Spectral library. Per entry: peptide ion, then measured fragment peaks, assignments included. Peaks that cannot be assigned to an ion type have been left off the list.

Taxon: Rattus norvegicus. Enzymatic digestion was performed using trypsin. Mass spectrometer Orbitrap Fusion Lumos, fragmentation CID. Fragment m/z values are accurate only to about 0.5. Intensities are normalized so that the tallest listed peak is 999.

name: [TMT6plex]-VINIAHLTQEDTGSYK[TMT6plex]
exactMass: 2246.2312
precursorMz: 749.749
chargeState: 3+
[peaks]
[376.2, 311] = y1; [439.3, 950] = b6++; [495.9, 516] = b7++; [537.4, 259] = b8-H2O++; [539.3, 283] = y2; [546.3, 453] = b8++; [601.4, 233] = b9-H2O++; [610.7, 997] = b9++; [626.4, 258] = y3; [669.4, 229] = b4
[675.0, 838] = b10++; [683.4, 540] = y4; [732.4, 754] = b11++; [740.6, 999] = b5; [743.7, 445] = precursor-H2O+++; [774.1, 355] = b12-H2O++; [783.0, 369] = b12++; [784.4, 590] = y5; [811.5, 473] = b13++; [854.9, 383] = b14++
[877.5, 331] = b6; [899.5, 644] = y6; [936.3, 131] = b15++; [959.9, 128] = y15++; [990.5, 126] = b7; [1028.5, 399] = y7; [1156.6, 315] = y8; [1257.6, 491] = y9
Estimated confidence: secure

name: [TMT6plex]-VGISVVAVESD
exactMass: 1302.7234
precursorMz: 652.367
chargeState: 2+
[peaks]
[221.1, 56] = y2; [332.1, 142] = y3-H2O; [350.1, 260] = y3; [449.2, 99] = y4; [499.3, 59] = b3; [502.2, 62] = y5-H2O; [520.2, 165] = y5; [619.3, 133] = y6; [643.3, 718] = precursor-H2O++; [685.4, 151] = b5
[784.5, 252] = b6; [855.5, 346] = b7; [954.6, 999] = b8; [1083.6, 186] = b9
Estimated confidence: secure

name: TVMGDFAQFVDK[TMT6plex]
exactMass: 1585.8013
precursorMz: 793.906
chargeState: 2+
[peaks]
[376.3, 257] = y1; [491.3, 667] = y2; [504.2, 96] = b5; [590.3, 532] = y3; [628.3, 220] = y9++; [633.2, 153] = b6-H2O; [651.3, 73] = b6; [693.9, 999] = y10++; [722.3, 192] = b7; [737.4, 722] = y4
[785.0, 489] = precursor-H2O++; [832.3, 148] = b8-H2O; [848.5, 84] = y5-NH3; [850.3, 240] = b8; [865.4, 452] = y5; [936.5, 488] = y6; [997.5, 210] = b9; [1078.5, 401] = b10-H2O; [1079.6, 295] = b10-H2O isotope; [1083.6, 267] = y7
[1096.5, 242] = b10; [1198.6, 64] = y8; [1211.5, 156] = b11; [1255.7, 141] = y9
Estimated confidence: secure

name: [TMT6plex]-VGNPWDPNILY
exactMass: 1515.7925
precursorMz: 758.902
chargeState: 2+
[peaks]
[295.1, 213] = y2; [500.3, 138] = b3; [619.3, 367] = y5; [750.1, 309] = precursor-H2O++; [783.4, 174] = b5; [898.5, 585] = b6; [1017.4, 150] = y8; [1109.5, 172] = b8; [1110.5, 89] = b8 isotope; [1222.7, 999] = b9
[1223.5, 61] = b9 isotope
Estimated confidence: secure